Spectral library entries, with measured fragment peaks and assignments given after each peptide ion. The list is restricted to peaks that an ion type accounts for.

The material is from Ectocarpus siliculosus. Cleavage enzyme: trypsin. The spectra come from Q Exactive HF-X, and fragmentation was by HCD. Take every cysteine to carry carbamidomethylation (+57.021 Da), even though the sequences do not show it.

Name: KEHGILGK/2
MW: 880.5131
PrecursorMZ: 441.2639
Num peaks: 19
84.044 78 Imm-E-H2O
84.081 999 Imm-K-NH3
86.097 262 Imm-L/I
101.107 63 a(1)
102.055 164 Imm-E
110.072 838 Imm-H
129.103 956 y(1)-H2O
130.087 120 y(1)-NH3
147.113 178 y(1)
186.124 103 y(2)-H2O
204.135 279 y(2)
240.135 131 b(2)-H2O
258.142 58 b(2)
312.696 115 y(6)^2
317.220 90 y(3)
432.751 126 p-NH3^2
487.324 91 y(5)
565.300 59 b(5)
624.382 126 y(6)
Confidence in the match: near certain

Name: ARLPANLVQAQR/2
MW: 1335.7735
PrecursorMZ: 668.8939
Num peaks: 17
101.071 137 Imm-Q
112.088 121 Imm-R-NH3
158.093 154 y(1)-NH3
175.119 999 y(1)
211.119 576 b(2)-NH3
228.147 390 b(2)
286.152 121 y(2)-NH3
313.236 118 a(3)
341.229 173 b(3)
498.784 215 y(9)^2
502.275 112 y(4)
601.346 117 y(5)
835.527 173 b(8)
963.566 136 b(9)
996.557 567 y(9)
1109.641 283 y(10)
1162.670 195 b(11)
Confidence in the match: near certain